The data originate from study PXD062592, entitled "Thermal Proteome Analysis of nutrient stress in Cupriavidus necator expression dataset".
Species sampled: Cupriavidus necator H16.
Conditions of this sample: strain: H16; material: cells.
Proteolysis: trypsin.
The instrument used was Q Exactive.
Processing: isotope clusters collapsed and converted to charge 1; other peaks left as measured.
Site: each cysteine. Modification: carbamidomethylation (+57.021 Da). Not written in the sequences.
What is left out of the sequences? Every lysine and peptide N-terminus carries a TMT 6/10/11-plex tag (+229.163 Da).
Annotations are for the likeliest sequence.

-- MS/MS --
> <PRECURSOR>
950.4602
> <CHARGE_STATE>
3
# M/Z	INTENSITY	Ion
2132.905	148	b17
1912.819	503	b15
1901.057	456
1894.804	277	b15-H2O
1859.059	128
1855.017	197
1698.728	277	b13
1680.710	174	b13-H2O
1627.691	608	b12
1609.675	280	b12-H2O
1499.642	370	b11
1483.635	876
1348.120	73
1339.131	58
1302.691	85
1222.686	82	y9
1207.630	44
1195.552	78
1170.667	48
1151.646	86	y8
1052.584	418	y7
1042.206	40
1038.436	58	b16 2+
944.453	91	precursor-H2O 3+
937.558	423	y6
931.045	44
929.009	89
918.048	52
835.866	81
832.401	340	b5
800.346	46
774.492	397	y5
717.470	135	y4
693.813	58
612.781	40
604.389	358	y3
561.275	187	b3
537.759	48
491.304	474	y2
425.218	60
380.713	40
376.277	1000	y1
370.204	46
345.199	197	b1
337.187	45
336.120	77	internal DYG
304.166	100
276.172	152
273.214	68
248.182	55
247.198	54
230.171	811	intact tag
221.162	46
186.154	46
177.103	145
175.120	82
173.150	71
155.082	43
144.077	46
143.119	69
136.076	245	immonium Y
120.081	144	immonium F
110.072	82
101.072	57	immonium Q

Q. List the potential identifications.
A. DTDRDNFM(ox)SGDQAVDYGLIDK [99%]

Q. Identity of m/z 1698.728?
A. Peak m/z 1698.728 -> b13: the first 13 residues (DTDRDNFMSGDQA), charge 1+.